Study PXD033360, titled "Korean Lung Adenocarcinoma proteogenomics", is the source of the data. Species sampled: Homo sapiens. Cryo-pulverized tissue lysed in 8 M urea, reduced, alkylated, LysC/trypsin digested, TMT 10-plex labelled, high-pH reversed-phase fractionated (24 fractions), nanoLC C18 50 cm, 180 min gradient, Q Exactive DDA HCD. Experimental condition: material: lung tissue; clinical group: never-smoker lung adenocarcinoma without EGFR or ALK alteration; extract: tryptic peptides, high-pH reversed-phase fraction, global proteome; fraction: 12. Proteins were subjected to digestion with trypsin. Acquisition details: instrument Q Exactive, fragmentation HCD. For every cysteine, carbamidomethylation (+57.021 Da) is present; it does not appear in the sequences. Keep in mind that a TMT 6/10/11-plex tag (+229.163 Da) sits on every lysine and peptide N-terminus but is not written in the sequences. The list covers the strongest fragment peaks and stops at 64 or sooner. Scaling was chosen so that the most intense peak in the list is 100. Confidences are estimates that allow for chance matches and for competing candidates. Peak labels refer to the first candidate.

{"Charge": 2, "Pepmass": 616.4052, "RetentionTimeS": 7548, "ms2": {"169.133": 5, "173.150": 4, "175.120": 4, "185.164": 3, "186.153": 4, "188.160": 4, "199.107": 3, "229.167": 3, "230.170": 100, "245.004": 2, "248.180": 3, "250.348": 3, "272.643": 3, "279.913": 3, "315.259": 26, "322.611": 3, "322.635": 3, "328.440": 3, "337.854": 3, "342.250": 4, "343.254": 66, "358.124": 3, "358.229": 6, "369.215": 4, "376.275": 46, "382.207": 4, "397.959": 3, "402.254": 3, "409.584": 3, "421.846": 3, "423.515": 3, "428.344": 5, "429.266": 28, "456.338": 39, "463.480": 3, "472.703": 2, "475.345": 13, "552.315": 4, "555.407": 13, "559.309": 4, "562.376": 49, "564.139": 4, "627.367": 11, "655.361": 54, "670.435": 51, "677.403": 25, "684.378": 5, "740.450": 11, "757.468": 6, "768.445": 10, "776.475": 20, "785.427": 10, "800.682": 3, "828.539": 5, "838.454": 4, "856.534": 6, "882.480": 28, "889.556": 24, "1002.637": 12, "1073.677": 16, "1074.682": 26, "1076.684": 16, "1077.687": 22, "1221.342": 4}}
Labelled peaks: 376.275 y1 +K | 475.345 y2 +V | 562.376 y3 +S | 677.403 y4 +D | 776.475 y5 +V | 889.556 y6 +I | 343.254 b1 +L | 456.338 b2 +I | 555.407 b3 +V | 670.435 b4 +D | 757.468 b5 +S | 856.534 b6 +V | 315.259 a1 | 428.344 a2 | 828.539 a6 | 230.170 whole tag
First choice: LIVDSVK
Certainty: secure
Theoretical neutral mass: 1230.7953 Da | Matched intensity: 57% | Observed mass: 1230.796 Da | Residues whose order the peaks leave open: none